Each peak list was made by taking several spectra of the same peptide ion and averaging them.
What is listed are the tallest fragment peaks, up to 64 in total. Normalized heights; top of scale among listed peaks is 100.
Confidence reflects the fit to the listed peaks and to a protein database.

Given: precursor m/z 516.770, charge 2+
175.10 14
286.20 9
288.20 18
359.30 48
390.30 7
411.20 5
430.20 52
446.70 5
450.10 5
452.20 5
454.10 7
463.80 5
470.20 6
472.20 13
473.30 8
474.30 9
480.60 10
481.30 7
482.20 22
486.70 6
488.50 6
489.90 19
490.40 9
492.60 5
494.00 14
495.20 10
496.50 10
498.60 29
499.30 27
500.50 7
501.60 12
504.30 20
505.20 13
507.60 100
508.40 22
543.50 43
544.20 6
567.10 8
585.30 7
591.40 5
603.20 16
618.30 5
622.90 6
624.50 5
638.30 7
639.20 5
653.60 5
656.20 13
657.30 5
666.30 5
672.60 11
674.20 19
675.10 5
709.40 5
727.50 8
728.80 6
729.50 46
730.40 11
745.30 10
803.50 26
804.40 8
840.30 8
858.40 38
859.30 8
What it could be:
  SSEGELAALR (confidence 0.99)
PTMs: none
Elemental formula: C42H73N13O17
Share of listed intensity explained: 53%
Cleavages seen: 6 of 9
Taxon: Schizosaccharomyces pombe
Marked peaks:
175.10 14 b(2) or y(1)
286.20 9 b(3)-H2O
288.20 18 y(2)
359.30 48 y(3)
390.30 7 unknown
411.20 5 unknown
430.20 52 y(4)
446.70 5 unknown
450.10 5 unknown
452.20 5 unknown
454.10 7 unknown
463.80 5 unknown
470.20 6 unknown
472.20 13 b(5)-H2O
473.30 8 unknown
474.30 9 unknown
480.60 10 unknown
481.30 7 unknown
482.20 22 unknown
486.70 6 unknown
488.50 6 unknown
489.90 19 unknown
490.40 9 unknown
492.60 5 unknown
494.00 14 unknown
495.20 10 unknown
496.50 10 unknown
498.60 29 unknown
499.30 27 unknown
500.50 7 unknown
501.60 12 unknown
504.30 20 unknown
505.20 13 unknown
507.60 100 parent-H2O^2
508.40 22 unknown
543.50 43 y(5)
544.20 6 unknown
567.10 8 unknown
585.30 7 b(6)-H2O
591.40 5 unknown
603.20 16 b(6)
618.30 5 unknown
622.90 6 unknown
624.50 5 unknown
638.30 7 unknown
639.20 5 unknown
653.60 5 unknown
656.20 13 b(7)-H2O
657.30 5 b(7)-H2O iso1
666.30 5 unknown
672.60 11 y(6)
674.20 19 b(7)
675.10 5 b(7) iso1
709.40 5 unknown
727.50 8 unknown
728.80 6 unknown
729.50 46 y(7)
730.40 11 y(7) iso1
745.30 10 b(8)
803.50 26 unknown
804.40 8 unknown
840.30 8 b(9)-H2O or y(8)-H2O
858.40 38 y(8) or b(9)
859.30 8 unknown

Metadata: Species of origin: Schizosaccharomyces pombe. Tandem mass spectra were obtained by CID. The fragment scans are low resolution (about ±0.5 m/z).